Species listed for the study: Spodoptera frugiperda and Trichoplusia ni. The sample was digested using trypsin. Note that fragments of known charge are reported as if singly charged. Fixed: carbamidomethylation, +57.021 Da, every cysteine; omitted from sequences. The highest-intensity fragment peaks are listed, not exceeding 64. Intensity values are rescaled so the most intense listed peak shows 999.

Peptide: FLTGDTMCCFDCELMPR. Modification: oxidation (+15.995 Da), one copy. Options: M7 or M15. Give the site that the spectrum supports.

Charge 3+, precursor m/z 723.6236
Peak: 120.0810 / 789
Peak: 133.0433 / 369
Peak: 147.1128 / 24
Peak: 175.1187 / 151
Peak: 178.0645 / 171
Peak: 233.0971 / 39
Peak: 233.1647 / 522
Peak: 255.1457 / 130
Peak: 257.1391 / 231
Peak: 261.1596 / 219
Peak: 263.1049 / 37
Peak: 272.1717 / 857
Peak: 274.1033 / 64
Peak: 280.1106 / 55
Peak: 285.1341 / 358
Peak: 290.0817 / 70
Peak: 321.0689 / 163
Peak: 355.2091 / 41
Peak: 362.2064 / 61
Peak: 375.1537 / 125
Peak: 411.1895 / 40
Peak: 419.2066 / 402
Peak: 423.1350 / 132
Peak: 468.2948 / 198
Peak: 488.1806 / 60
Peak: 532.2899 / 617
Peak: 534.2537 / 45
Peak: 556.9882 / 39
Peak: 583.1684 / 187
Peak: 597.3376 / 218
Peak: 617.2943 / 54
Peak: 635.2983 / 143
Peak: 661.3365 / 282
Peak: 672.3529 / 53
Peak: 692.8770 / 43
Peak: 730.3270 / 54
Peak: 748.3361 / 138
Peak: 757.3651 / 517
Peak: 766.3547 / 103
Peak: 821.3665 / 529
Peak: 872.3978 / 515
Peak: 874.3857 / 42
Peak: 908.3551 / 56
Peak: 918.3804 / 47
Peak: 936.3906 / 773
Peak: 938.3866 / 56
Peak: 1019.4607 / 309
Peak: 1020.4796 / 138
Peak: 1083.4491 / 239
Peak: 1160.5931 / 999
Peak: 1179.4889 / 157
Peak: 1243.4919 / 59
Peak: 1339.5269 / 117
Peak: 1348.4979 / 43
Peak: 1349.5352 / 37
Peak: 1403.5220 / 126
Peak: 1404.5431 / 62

Site: M15. Peptide: FLTGDTMCCFDCELM(ox)PR. The ions y(4) at 532.2899, y(6) at 821.3665 and y(7) at 936.3906 fit M15 and not M7.

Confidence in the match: confident
Fragment ions:
immonium F: 120.0810
immonium C(cam): 133.0433
y(1): 175.1187
int TM: 233.0971
a(2): 233.1647
y(2)-NH3: 255.1457
b(2): 261.1596
int FD: 263.1049
y(2): 272.1717
int TGD: 274.1033
int CE: 290.0817
int CC: 321.0689
y(3)-CH4SO: 355.2091
b(3): 362.2064
int TGDT: 375.1537
y(6)^2+: 411.1895
y(3): 419.2066
int CFD: 423.1350
y(4)-CH4SO: 468.2948
y(4): 532.2899
b(5): 534.2537
y(5)-CH4SO: 597.3376
b(6)-H2O: 617.2943
b(6): 635.2983
y(5): 661.3365
b(7)-H2O: 748.3361
y(6)-CH4SO: 757.3651
y(6): 821.3665
y(7)-CH4SO: 872.3978
b(8)-H2O: 908.3551
y(7)-H2O: 918.3804
y(7): 936.3906
y(8)-CH4SO: 1019.4607
y(8): 1083.4491
y(9)-CH4SO: 1179.4889
y(9): 1243.4919
y(10)-CH4SO: 1339.5269
b(11): 1348.4979
y(10): 1403.5220